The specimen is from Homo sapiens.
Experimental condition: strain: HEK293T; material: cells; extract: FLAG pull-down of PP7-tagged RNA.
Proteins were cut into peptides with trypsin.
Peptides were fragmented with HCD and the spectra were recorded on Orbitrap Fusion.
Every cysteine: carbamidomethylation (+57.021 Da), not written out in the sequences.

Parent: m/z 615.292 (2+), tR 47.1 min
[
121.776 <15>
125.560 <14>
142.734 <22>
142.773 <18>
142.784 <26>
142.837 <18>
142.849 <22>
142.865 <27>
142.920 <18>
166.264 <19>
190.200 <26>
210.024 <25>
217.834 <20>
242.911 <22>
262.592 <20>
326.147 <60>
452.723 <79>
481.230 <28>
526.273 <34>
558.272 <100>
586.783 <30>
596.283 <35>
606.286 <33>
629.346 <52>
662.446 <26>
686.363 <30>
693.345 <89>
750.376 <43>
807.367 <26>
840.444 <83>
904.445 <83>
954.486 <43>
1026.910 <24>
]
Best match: GGPGGPGGPGGPM(ox)GR(+6)
Probability: 0.75
Other contenders: GGPGGPGGP(ox)GGPMGR(+6), 0.25
The site of the modification is ambiguous.
Species: Homo sapiens
Ions assigned (best match):
693.345: y7
750.376: y8 +G
904.445: y10 +PG
452.723: y10²⁺
481.230: y11²⁺ +G
558.272: y13²⁺ +PG
586.783: y14²⁺ +G
326.147: b5
629.346: y7-CH4SO
840.444: y10-CH4SO
954.486: y12-CH4SO
526.273: y13-CH4SO²⁺
606.286: precursor-H2O²⁺